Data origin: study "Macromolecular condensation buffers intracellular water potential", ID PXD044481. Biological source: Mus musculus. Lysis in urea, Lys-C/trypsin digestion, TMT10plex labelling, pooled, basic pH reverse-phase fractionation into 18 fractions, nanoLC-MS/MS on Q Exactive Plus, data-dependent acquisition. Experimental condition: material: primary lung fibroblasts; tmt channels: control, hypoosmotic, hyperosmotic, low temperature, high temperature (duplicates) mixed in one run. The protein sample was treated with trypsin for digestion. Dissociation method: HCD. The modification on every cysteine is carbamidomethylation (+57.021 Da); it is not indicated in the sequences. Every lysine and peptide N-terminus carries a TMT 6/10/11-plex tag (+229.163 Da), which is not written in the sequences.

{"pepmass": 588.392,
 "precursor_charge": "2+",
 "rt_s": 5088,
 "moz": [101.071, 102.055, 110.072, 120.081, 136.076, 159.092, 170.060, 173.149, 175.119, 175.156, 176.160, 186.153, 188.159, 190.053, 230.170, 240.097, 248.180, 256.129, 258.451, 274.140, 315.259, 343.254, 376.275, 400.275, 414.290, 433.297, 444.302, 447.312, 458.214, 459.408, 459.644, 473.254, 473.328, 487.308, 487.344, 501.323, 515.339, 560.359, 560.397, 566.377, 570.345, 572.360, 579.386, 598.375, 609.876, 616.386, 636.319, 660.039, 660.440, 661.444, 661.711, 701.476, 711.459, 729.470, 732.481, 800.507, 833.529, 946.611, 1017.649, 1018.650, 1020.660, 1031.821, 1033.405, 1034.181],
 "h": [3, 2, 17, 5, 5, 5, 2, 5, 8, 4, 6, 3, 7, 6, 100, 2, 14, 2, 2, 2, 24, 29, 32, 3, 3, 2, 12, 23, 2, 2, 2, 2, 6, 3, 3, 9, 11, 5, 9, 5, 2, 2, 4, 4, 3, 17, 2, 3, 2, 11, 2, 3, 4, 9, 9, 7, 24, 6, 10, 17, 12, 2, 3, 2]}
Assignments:
ion	m/z
y1 +K	376.275
y2 +A	447.312
y3 +I	560.397
y4 +T	661.444
y5 +A	732.481
y6 +T	833.529
b1 +I	343.254
b2 +T	444.302
b3 +A	515.339
b4 +T	616.386
b5 +I	729.470
b6 +A	800.507
b4-H2O	598.375
b5-H2O	711.459
a1	315.259
a3	487.344
a5	701.476
precursor-H2O++	579.386
int TAT-H2O	256.129
int TAT	274.140
tag ion	230.170
Proposed peptides:
* ITATIAK: 99%
Modifications: only the fixed ones
Calculated mass: 1174.7691 Da
Order not shown by the fragments: none